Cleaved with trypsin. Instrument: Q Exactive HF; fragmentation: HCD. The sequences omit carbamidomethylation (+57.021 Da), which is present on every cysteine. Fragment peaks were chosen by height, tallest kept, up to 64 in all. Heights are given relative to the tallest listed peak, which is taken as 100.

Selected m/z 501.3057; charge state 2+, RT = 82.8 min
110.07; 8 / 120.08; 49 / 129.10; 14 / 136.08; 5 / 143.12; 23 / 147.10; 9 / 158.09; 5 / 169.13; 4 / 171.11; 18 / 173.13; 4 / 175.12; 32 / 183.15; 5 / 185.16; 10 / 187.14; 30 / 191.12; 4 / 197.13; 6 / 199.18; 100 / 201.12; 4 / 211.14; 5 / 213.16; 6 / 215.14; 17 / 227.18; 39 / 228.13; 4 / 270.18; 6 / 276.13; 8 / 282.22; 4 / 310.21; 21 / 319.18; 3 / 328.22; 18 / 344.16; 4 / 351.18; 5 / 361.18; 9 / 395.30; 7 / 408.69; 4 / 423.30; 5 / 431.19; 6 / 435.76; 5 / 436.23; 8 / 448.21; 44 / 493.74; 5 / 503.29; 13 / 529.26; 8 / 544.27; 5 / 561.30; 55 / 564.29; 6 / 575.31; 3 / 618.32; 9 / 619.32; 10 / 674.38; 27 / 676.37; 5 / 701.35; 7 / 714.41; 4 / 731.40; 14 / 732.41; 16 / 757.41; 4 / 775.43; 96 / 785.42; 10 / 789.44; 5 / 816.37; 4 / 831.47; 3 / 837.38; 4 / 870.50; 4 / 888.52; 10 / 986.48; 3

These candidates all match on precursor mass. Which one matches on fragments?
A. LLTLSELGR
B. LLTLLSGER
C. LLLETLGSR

B = LLTLLSGER.

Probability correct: 0.99
Labelled peaks:
mz,ion
175.12,y1+
361.18,y3+
448.21,y4+
561.30,y5+
674.38,y6+
775.43,y7+
888.52,y8+
227.18,b2+
328.22,b3+
158.09,y1-NH3+
344.16,y3-NH3+
431.19,y4-NH3+
544.27,y5-NH3+
757.41,y7-H2O+
870.50,y8-H2O+
435.76,y8-H2O++
310.21,b3-H2O+
423.30,b4-H2O+
199.18,a2+
173.13,internal LS-CO
187.14,internal LT-CO
197.13,internal LT-H2O
201.12,internal LS
215.14,internal LT
Likely co-fragmented peptide: GLVLDGLASR [z=2] - b2+ 171.11, b3+ 270.18, y5+ 503.29, y6+ 618.32, y7+ 731.40